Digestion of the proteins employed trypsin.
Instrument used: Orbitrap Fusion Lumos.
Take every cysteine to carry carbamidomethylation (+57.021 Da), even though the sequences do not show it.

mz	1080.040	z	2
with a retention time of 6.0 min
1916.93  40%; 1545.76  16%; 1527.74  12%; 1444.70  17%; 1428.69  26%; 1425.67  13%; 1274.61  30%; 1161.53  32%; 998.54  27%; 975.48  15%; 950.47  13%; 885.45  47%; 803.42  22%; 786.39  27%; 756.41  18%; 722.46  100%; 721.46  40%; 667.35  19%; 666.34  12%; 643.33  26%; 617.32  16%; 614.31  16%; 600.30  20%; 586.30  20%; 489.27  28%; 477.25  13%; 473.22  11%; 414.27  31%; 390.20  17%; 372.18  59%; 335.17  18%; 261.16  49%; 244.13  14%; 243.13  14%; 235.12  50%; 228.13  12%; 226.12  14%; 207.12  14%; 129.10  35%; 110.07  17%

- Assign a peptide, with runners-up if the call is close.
  IEPHHTAVLGEGDSVQVENK (confidence 99%)

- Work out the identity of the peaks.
  m/z 372.18: y3-18
m/z 235.12: int(PH)
m/z 261.16: y2
m/z 885.45: b8
m/z 1916.93: y18
m/z 129.10: y1-18
m/z 1161.53: y11
m/z 1274.61: y12
m/z 489.27: y4
m/z 786.39: b7
m/z 998.54: b9
m/z 643.33: int(PHHTAV)
m/z 803.42: y7
m/z 600.30: y5-17
m/z 586.30: a5
m/z 110.07: immonium H
m/z 390.20: y3
m/z 1444.70: y14
m/z 617.32: y5
m/z 1545.76: y15
m/z 614.31: b5
m/z 975.48: y9
m/z 207.12: int(PH-28)
m/z 243.13: b2
m/z 244.13: y2-17
m/z 1425.67: b14-18
m/z 477.25: b4
m/z 950.47: y18-17^2
m/z 1527.74: y15-18
m/z 228.13: int(VQ)
m/z 473.22: int(PHHT)

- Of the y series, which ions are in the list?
  y2, y3, y4, y5, y7, y9, y11, y12, y14, y15 and y18.